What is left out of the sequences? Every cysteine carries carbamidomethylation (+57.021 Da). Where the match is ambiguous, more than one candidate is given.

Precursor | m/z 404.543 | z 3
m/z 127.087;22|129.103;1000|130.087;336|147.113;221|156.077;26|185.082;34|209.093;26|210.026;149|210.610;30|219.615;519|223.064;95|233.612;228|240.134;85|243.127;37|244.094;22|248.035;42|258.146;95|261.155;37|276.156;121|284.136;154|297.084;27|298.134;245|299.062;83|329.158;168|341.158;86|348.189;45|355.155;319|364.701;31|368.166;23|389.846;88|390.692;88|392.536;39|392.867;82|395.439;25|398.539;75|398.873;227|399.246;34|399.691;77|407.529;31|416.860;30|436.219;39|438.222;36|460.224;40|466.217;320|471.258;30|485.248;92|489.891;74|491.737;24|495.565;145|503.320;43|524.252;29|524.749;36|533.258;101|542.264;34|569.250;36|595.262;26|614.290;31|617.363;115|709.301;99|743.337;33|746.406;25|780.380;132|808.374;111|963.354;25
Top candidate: GRDHENVKEK, 99%
Modified residues: none | Intensity explained: 59% | Cleavages seen: 7 of 9 | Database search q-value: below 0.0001 | Protein match: Peptidyl-prolyl cis-trans isomerase G (PPIG, Q13427) | Position in protein: 491-500 | Organism: Homo sapiens | Observed mass: 1210.607 Da | Residues whose order the peaks leave open: G1-D3
Fragment annotation:
y1-H2O 129.10
y1-NH3 130.09
b4 466.22
b6²⁺ 355.16
b5²⁺ 298.13
b4²⁺ 233.61
y1 147.11
b3 329.16
a7 780.38
y2 276.16
y5 617.36
b7 808.37
b9²⁺ 533.26
b6 709.30
y2-H2O 258.15
parent-H2O³⁺ 398.54
y4 503.32
b8-NH3²⁺ 460.22
a4 438.22
b9-NH3²⁺ 524.75
y6-H2O²⁺ 364.70
int(ENVK) 471.26
b9-H2O²⁺ 524.25
b5 595.26
b3-H2O²⁺ 156.08
y6 746.41
int(EN) 244.09

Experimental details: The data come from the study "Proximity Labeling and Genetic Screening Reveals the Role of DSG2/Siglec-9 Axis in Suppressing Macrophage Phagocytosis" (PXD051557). organism=Homo sapiens. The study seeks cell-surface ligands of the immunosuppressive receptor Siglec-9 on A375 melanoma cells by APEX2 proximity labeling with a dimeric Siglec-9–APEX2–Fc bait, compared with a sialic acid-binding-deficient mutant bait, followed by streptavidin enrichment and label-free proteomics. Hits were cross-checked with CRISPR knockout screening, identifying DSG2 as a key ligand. Proteins were digested with trypsin. Which instrument and fragmentation? Q Exactive and HCD.